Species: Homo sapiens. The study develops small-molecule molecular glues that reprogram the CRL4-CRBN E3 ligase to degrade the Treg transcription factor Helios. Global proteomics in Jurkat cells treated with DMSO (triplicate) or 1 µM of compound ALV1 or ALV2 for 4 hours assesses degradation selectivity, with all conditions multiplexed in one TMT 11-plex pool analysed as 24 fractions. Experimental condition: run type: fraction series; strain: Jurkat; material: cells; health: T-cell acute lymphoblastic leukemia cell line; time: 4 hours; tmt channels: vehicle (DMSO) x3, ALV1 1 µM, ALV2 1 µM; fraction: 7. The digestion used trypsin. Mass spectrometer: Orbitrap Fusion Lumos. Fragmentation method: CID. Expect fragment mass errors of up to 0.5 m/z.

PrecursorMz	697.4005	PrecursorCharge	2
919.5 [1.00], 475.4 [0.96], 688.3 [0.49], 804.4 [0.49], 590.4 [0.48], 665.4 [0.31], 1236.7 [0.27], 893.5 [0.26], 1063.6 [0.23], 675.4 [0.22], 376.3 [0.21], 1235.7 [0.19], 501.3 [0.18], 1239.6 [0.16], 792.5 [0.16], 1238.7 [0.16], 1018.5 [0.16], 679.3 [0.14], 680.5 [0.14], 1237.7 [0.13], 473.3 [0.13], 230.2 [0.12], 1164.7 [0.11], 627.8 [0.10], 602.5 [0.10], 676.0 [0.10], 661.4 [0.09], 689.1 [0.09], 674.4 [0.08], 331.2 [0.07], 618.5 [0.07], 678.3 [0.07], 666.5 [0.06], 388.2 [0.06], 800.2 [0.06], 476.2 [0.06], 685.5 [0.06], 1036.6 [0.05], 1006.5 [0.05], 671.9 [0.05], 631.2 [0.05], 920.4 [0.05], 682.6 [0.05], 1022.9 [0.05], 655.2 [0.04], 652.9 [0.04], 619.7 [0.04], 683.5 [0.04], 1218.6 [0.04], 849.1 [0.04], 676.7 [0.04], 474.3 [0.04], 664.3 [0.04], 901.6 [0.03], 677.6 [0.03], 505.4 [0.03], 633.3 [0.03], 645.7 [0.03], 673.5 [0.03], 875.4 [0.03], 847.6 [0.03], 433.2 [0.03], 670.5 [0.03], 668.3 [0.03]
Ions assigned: 376.3 = y1, 475.4 = y2, 590.4 = y3, 792.5 = y5, 893.5 = y6, 1006.5 = y7, 1063.6 = y8, 331.2 = b1, 388.2 = b2, 501.3 = b3, 602.5 = b4, 804.4 = b6, 919.5 = b7, 1018.5 = b8, 875.4 = y6-H2O, 901.6 = b7-H2O, 473.3 = a3, 661.4 = a5, 688.3 = precursor-H2O 2+, 476.2 = y2 M+1, 920.4 = b7 M+1
ID: (tmt)-TGLTSDDVK(tmt)
Conf.: 99%
Modified residues: a TMT 6/10/11-plex tag on the N-terminus and a TMT 6/10/11-plex tag on K9 | Molecular formula: C54[13C]8H106N12[15N]2O21 | Monoisotopic mass: 1392.7866 Da | Error: -0.1 ppm | Bond coverage: 7 of 8 | Species: Homo sapiens | Neutral mass: 1392.786 Da